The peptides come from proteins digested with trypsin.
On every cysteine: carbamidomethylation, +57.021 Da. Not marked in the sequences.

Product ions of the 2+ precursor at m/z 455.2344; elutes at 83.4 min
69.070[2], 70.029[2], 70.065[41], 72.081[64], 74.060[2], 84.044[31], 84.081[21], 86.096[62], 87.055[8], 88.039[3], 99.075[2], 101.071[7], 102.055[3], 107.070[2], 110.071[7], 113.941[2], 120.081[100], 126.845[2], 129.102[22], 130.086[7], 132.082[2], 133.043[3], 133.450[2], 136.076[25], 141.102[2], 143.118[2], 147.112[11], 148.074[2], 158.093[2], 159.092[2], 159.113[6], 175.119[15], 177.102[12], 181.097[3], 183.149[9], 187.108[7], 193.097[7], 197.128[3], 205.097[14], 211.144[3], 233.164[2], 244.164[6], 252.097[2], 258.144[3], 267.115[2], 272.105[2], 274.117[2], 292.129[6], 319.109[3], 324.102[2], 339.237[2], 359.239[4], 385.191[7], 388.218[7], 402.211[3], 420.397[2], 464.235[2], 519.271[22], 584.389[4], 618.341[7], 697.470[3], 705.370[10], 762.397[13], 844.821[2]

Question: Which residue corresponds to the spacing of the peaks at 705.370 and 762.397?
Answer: The difference is 57.027, which corresponds to glycine (G), residue mass 57.021.

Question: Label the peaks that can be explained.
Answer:
m/z 175.119: y1
m/z 359.239: y3
m/z 519.271: y4
m/z 618.341: y5
m/z 705.370: y6
m/z 762.397: y7
m/z 205.097: b2
m/z 292.129: b3
m/z 158.093: y1-NH3
m/z 274.117: b3-H2O
m/z 177.102: a2
m/z 159.113: int(SV-CO)
m/z 187.108: int(SV)
m/z 72.081: V immonium
m/z 86.096: L/I immonium
m/z 120.081: F immonium
m/z 133.043: C(cam) immonium

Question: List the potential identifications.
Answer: FGSVCALR
Confidence: confident, 99%

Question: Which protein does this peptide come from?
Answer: Uncharacterized protein (EC574_06090, A0A2T6NZS9, Helicobacter pylori), residues 181 to 188 (shared; other genes: 26).